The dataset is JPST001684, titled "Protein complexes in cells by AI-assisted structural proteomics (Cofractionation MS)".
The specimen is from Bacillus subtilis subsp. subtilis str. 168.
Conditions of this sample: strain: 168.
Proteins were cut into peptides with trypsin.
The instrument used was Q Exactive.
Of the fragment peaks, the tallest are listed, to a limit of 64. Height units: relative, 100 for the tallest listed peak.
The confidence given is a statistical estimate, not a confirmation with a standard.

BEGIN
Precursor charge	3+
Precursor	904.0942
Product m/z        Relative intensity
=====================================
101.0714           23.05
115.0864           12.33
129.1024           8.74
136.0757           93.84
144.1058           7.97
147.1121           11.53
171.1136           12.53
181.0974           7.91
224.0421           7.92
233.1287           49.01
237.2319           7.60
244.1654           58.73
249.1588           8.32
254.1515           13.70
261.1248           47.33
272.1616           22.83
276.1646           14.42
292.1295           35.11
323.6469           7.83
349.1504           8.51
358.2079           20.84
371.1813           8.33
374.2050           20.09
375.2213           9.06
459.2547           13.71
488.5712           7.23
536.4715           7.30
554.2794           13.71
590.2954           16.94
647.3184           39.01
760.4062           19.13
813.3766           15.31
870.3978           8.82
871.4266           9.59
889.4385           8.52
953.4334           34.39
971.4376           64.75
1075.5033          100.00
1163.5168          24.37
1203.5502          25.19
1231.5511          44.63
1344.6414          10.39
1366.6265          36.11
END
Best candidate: TAIHMMQGTPYIYQGEELGMTNPK, 99%
Formula: C118H184N30O37S3
Monoisotopic mass: 2709.2601 Da
Mass error: +0.3 ppm
Share of listed intensity explained: 84%
Backbone bonds with an ion: 16 of 23
Source protein: Trehalose-6-phosphate hydrolase (treA, P39795)
Protein's organism: Bacillus subtilis
Cleavage: one end was not made by the enzyme
Stretches of unproven order: T1-M5, M6-Q7, P10-Y11, G15-E16
Peak annotations:
y1	147.1121
y2	244.1654
y3	358.2079
y4	459.2547
y5	590.2954
y6	647.3184
y7	760.4062
y8	889.4385
y10	1075.5033
y11	1203.5502
y12	1366.6265
b5	554.2794
b7	813.3766
b8	870.3978
b9	971.4376
b11	1231.5511
b12	1344.6414
y1-H2O	129.1024
y8-H2O	871.4266
b9-H2O	953.4334
int LG	171.1136
int PY-CO	233.1287
int PY	261.1248
int YQ	292.1295
int YQG	349.1504
int PYI	374.2050
immonium Q	101.0714
immonium Y	136.0757